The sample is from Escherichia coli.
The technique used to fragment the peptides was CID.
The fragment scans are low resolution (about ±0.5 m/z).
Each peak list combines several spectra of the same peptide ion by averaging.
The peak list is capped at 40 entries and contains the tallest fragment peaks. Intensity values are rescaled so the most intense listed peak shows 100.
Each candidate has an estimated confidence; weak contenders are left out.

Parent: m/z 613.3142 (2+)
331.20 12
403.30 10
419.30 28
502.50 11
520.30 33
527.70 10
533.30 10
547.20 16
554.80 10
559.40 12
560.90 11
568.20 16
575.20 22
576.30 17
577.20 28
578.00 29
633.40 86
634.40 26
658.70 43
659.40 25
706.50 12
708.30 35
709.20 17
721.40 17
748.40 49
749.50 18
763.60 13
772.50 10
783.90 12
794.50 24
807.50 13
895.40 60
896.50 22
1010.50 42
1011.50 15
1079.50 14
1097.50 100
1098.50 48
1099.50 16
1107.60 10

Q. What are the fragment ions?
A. y(3)+ (419.30), y(4)+ (520.30), y(5)+ (633.40), y(6)+ (748.40), y(7)+ (895.40), y(8)+ (1010.50), y(9)+ (1097.50), b(3)+ (331.20), b(7)+ (807.50), y(9)-H2O+ (1079.50), b(5)-H2O+ (575.20), y(5)+ isotope (634.40), y(6)+ isotope (749.50), y(7)+ isotope (896.50), y(8)+ isotope (1011.50), y(9)+ isotope (1098.50)

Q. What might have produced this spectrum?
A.
- KSDFDLTPFR - 99%

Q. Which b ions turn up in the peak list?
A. b3 and b7.

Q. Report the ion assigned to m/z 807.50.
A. That's b(7)+ at m/z 807.50, in other words the first 7 residues (KSDFDLT), charge 1+.

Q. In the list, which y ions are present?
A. y3, y4, y5, y6, y7, y8 and y9.

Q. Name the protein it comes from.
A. N-methyl-L-tryptophan oxidase (solA, P40874), residues 358 to 367.